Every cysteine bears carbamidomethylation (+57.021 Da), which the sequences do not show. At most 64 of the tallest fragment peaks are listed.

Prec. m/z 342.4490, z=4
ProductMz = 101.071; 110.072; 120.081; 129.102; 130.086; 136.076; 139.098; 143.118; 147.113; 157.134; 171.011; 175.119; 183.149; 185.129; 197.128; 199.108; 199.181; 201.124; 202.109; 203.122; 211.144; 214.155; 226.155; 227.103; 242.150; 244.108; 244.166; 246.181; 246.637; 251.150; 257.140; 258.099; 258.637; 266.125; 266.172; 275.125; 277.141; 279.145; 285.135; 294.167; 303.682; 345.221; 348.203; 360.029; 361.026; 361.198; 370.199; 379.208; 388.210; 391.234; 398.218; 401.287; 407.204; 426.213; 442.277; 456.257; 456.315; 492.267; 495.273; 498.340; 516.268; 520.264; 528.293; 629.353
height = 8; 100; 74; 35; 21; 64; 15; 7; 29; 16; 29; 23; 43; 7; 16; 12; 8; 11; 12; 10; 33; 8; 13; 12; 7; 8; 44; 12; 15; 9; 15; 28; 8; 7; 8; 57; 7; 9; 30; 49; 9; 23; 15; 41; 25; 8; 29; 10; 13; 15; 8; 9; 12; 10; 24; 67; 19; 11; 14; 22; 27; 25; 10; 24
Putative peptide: HHLQIPIHFPK
Confidence: 0.99
Elemental formula: C66H99N19O13
Calculated monoisotopic mass: 1365.7670 Da
Precursor error: -0.1 ppm
Bond coverage: 8 of 10
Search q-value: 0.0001
From protein: Glutathione S-transferase kappa 1 (GSTK1, Q9Y2Q3)
Protein positions: 75-85
Stretches of unproven order: P6-I7
Peak assignments: 147.113 = y1; 244.166 = y2; 391.234 = y3; 528.293 = y4; 275.125 = b2; 388.210 = b3; 516.268 = b4; 258.637 = b4 2+; 629.353 = b5; 129.102 = y1-H2O; 130.086 = y1-NH3; 226.155 = y2-H2O; 370.199 = b3-H2O; 348.203 = PIH internal; 379.208 = HLQ internal; 398.218 = IHF internal; 495.273 = PIHF internal; 101.071 = imm. Q; 110.072 = imm. H; 120.081 = imm. F

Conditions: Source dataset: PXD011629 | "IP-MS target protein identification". Monoclonal antibodies were used to immunoprecipitate their target proteins from cell culture extracts, maize or zebrafish tissue lysates. The specific bands, identified by comparison with a negative antibody control on SDS-PAGE and Western blot, were excised and analysed by LC-MS/MS to identify the antigen. Recorded for this sample: material: SDS-PAGE gel band of immunoprecipitate; treatment: immunoprecipitation with monoclonal antibody; extract: antibody pull-down, in-gel digest. The digest was prepared with trypsin. Fragmentation = HCD.